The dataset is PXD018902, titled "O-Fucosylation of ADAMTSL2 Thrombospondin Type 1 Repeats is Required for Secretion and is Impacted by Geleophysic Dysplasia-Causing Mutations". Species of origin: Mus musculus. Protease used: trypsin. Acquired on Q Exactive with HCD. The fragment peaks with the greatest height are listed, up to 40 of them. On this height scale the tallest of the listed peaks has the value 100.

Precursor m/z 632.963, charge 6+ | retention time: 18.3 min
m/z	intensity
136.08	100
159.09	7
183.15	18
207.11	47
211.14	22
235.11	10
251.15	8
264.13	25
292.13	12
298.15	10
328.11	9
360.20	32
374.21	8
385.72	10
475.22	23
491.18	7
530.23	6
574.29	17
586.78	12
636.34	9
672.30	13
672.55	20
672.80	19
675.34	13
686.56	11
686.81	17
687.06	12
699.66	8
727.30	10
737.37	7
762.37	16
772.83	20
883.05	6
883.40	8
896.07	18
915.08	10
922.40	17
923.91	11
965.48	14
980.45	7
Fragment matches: y3 +GQR at 360.20 | y4 +D at 475.22 | y5 +V at 574.29 | y6 +T at 675.34 | y7 +S at 762.37 | y8 +C(cam) at 922.40 | y9++ +H at 530.23 | y10++ +L at 586.78 | y13++ +PC(cam)D at 772.83 | y16++ +SSK at 923.91 | y17++ +I at 980.45 | y18+++ +H at 699.66 | y23+++ at 896.07 | b2 +(cam)-AY at 292.13 | a2 at 264.13 | PL-CO internal at 183.15 | PL internal at 211.14 | HI internal at 251.15 | PDD internal at 328.11 | PLY internal at 374.21 | YPDD internal at 491.18 | PDDYVH internal at 727.30 | Y immonium at 136.08 | W immonium at 159.09
Hits:
1. (cam)-AYQWKPLYPDDYVHISSKPC(cam)DLHC(cam)STVDGQR (20%)
2. AYQWKPLYPDDYVH(cam)ISSKPC(cam)DLHC(cam)STVDGQR (5%)
The doubt is over which residue is modified.